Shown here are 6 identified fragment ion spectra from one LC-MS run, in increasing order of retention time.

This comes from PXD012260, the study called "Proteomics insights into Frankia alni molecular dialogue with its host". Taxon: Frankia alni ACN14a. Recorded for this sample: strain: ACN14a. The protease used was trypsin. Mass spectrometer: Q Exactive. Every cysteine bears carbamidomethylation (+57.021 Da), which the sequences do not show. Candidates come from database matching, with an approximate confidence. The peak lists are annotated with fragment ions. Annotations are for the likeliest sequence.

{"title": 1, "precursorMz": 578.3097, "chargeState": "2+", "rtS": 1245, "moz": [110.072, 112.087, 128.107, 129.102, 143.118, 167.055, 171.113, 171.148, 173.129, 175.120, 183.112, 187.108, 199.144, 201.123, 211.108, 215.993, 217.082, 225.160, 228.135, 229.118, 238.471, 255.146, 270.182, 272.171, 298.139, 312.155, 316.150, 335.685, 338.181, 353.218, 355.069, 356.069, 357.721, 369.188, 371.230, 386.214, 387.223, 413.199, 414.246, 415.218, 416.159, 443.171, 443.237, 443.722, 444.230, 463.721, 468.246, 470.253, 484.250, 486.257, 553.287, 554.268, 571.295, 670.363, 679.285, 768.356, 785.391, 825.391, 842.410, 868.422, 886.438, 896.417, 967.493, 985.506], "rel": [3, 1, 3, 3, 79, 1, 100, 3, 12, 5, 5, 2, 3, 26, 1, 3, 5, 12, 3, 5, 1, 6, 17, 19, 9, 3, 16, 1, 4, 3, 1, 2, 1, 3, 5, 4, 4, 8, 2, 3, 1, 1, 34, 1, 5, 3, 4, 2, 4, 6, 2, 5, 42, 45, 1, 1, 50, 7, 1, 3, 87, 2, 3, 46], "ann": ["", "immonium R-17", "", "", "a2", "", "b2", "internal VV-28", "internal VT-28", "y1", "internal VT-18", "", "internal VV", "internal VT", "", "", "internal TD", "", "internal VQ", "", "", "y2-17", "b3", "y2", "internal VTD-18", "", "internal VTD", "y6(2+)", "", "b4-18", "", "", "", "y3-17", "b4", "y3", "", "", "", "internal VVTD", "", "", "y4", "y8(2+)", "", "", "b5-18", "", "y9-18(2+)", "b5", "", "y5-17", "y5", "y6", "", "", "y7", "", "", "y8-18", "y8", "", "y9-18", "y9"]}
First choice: AVVTDVQGNPR (0.99)
Mods: none
Backbone bonds with an ion: 9 of 10
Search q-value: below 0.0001

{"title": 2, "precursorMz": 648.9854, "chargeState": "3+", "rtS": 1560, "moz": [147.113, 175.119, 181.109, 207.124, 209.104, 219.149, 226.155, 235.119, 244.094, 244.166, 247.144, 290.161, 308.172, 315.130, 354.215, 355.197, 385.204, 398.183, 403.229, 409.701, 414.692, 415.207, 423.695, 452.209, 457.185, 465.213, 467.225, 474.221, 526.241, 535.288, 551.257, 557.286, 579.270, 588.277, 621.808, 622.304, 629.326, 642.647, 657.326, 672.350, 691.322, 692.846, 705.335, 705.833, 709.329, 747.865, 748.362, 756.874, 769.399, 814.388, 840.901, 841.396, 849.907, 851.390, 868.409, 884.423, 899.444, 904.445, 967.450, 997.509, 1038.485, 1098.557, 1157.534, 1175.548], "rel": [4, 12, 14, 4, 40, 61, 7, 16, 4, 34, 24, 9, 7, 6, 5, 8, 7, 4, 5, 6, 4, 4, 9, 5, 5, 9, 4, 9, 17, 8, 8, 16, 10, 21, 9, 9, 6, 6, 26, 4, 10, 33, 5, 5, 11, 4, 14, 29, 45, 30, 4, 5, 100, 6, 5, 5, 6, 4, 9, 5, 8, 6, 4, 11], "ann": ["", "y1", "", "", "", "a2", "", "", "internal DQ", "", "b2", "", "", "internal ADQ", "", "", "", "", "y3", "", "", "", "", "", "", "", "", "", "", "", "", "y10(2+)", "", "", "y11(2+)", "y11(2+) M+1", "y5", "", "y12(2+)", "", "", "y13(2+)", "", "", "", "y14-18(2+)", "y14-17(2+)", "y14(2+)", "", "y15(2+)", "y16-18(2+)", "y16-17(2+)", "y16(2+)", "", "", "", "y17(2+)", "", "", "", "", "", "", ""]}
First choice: FVADQAAEGSSPRPEVER (0.99)
Mods: none
Backbone bonds with an ion: 11 of 17
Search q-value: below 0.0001

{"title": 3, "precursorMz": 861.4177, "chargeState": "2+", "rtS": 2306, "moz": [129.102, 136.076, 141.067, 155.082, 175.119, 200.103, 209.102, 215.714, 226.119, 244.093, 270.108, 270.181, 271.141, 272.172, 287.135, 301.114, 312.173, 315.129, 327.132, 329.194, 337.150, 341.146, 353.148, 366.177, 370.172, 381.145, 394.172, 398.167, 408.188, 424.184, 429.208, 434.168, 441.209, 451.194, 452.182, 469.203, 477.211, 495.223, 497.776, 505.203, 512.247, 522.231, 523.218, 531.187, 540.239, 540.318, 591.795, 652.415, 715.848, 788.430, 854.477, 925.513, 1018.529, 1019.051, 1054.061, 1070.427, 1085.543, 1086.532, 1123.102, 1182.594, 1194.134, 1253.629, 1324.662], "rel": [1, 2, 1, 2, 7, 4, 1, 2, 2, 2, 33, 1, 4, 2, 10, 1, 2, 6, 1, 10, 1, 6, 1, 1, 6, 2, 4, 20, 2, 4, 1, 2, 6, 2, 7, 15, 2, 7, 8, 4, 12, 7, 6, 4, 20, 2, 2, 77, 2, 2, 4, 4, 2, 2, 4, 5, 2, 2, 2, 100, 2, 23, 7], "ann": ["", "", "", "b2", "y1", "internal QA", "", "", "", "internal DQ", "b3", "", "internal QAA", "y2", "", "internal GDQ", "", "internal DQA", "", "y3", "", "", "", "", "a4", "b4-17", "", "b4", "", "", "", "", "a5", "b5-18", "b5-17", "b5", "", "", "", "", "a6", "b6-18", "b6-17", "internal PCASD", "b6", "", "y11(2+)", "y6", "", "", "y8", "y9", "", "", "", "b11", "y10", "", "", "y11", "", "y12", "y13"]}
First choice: PGDQAAPCASDPLIGPR (0.99)
Mods: only the fixed ones
Backbone bonds with an ion: 12 of 16
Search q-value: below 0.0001

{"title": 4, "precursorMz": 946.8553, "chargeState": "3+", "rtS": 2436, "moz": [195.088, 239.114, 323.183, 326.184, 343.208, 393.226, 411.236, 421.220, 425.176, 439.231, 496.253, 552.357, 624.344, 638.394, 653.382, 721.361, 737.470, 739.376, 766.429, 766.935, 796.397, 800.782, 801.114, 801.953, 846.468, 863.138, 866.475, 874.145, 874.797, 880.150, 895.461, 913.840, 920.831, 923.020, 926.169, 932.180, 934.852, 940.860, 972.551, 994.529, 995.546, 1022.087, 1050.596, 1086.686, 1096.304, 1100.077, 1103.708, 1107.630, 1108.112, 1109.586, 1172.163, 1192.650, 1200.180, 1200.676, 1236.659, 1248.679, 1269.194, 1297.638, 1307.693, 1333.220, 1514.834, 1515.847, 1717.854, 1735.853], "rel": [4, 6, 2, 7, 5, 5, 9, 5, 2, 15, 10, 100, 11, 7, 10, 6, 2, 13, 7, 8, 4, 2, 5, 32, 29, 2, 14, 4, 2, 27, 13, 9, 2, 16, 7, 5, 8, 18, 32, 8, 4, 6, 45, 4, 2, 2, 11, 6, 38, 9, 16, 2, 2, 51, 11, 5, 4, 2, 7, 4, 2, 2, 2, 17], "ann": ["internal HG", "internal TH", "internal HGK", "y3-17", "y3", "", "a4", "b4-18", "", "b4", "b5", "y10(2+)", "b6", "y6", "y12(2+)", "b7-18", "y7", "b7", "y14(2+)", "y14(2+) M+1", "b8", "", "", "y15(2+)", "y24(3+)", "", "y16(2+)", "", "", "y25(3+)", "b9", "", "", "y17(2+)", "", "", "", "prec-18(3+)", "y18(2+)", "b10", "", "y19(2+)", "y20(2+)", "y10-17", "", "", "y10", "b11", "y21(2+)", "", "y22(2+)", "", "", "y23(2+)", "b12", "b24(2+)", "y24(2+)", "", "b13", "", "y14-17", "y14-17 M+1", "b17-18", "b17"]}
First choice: VTTHGKDGVVIEAPESDPIRVPVVPAR (0.99)
Mods: none
Backbone bonds with an ion: 17 of 26
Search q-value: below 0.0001

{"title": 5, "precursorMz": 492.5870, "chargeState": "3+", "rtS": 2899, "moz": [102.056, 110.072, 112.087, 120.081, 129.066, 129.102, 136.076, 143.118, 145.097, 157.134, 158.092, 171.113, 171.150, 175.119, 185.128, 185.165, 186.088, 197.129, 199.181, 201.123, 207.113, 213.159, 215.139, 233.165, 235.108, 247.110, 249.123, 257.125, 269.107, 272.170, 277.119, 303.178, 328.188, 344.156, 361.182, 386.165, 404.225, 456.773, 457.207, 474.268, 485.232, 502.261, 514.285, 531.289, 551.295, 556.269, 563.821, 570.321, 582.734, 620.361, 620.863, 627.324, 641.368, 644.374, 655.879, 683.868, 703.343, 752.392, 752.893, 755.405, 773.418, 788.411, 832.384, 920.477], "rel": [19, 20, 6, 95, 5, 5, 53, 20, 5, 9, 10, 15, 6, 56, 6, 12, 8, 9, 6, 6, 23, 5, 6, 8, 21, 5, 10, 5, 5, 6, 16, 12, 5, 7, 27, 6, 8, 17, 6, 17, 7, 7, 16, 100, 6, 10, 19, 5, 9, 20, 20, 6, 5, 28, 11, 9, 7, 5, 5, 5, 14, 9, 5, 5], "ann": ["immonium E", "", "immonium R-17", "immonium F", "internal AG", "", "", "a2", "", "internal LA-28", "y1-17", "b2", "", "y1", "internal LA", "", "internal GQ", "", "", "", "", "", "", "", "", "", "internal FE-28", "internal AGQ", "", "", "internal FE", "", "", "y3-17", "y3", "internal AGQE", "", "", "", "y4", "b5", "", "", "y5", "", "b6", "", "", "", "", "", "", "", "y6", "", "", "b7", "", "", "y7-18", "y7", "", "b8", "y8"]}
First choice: VAGQEAFEIGLADR (0.99)
Mods: none
Backbone bonds with an ion: 9 of 13
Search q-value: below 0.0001

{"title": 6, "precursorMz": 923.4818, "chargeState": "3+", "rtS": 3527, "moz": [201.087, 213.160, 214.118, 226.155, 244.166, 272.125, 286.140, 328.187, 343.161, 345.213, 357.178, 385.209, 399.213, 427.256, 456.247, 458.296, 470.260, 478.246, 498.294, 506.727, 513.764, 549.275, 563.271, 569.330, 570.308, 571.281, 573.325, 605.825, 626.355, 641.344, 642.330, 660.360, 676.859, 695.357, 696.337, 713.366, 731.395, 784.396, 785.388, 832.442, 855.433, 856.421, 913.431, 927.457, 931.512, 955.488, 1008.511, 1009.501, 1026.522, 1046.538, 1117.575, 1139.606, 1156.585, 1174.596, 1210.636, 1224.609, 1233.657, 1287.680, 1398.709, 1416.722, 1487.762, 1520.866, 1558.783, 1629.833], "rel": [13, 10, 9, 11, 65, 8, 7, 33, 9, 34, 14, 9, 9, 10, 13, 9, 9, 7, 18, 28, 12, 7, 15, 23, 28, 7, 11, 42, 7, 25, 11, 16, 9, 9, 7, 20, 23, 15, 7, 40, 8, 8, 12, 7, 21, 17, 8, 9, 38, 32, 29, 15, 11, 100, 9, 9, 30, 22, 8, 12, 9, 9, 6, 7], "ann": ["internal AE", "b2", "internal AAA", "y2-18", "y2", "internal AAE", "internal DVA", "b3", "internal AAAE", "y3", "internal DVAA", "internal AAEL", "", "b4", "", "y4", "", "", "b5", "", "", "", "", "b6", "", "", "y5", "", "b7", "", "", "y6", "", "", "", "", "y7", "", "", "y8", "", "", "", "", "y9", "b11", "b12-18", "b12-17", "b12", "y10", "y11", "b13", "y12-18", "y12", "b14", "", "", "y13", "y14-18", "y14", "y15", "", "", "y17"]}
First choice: VLDVAAGSGNAAIAAAELGADVTASDLTPK (0.99)
Mods: none
Backbone bonds with an ion: 24 of 29
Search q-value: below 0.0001